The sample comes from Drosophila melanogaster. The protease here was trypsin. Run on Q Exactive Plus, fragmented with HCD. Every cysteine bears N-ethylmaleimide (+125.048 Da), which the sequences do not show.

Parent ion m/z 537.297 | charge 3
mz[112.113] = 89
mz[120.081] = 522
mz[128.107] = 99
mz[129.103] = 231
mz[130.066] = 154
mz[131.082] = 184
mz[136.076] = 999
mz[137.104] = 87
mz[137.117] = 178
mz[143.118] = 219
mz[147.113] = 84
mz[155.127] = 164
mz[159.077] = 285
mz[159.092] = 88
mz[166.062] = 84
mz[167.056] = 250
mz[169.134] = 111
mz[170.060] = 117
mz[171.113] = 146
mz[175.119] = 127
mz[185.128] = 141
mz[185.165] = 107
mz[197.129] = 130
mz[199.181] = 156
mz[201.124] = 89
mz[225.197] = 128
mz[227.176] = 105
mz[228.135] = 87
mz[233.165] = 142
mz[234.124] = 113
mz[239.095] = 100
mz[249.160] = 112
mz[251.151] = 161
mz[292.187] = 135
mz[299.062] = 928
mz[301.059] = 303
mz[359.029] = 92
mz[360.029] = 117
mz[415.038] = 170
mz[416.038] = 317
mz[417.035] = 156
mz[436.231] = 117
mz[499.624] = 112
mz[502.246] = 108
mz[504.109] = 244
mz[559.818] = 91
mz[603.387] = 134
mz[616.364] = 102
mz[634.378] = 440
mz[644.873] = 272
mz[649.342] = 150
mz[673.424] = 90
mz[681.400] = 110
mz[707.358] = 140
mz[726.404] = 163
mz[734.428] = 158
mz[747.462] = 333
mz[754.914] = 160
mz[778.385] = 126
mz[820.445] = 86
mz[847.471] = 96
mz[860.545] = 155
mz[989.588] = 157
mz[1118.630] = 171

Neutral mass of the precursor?
Result 1608.869 Da; calc: (m/z − 1.00728) × 3.

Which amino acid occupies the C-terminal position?
K (lysine).

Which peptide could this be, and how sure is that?
1. TGYGIEELITQLHK[+8.0142] - 0.99

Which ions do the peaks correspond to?
131.08  a2
136.08  immonium Y
137.12  y1-18
155.13  y1
159.08  b2
292.19  y2
559.82  y9(2+)
616.36  y10(2+)
634.38  y5
644.87  y11(2+)
726.40  y12(2+)
747.46  y6
754.91  y13(2+)
860.55  y7
989.59  y8
1118.63  y9

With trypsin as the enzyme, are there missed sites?
Missed sites: 0.